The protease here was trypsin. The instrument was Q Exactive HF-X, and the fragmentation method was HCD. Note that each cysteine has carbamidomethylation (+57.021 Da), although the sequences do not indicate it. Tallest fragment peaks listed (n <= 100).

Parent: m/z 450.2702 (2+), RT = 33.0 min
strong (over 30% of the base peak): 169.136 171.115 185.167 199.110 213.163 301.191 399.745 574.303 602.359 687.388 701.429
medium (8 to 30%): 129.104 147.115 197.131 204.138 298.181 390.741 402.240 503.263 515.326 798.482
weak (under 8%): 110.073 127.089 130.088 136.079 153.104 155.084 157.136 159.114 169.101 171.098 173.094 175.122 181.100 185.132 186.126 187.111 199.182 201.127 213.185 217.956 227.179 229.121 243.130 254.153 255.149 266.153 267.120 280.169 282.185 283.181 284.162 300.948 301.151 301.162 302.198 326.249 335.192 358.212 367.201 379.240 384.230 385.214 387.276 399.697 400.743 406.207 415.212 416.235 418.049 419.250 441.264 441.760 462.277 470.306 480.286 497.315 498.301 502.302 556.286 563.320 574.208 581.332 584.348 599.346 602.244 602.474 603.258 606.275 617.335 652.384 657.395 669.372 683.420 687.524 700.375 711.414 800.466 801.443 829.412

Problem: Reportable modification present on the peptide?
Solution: No, nothing to report.

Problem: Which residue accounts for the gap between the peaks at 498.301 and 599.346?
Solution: They sit 101.045 apart, and that matches threonine (T) (residue mass 101.048).

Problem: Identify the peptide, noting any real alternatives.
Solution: TPVSITPGK
Assignment confidence: almost certain, 99%
Other candidates: n/a

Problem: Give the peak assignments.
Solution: 127.089: internal-PG-CO; 129.104: y1-H2O; 130.088: y1-NH3; 147.115: y1; 155.084: internal-PG; 169.136: internal-PV-CO; 171.115: a2; 181.100: b2-H2O; 186.126: y2-H2O; 187.111: y2-NH3; 197.131: internal-PV; 199.110: b2; 201.127: internal-SI; 204.138: y2; 280.169: b3-H2O; 283.181: y3-H2O; 284.162: y3-NH3; 298.181: b3; 301.191: y3; 367.201: b4-H2O; 384.230: y4-H2O; 385.214: b4; 390.741: y8-H2O(2+); 399.745: y8(2+); 402.240: y4; 441.264: prec-H2O(2+); 441.760: prec-NH3(2+); 470.306: a5; 480.286: b5-H2O; 497.315: y5-H2O; 498.301: b5; 515.326: y5; 581.332: b6-H2O; 584.348: y6-H2O; 599.346: b6; 602.359: y6; 683.420: y7-H2O; 701.429: y7; 798.482: y8
Likely interfering peptide: VILASGSPR (2+, m/z 450.28): 175.122: y1; 213.163: b2; 326.249: b3; 503.263: y5; 574.303: y6; 687.388: y7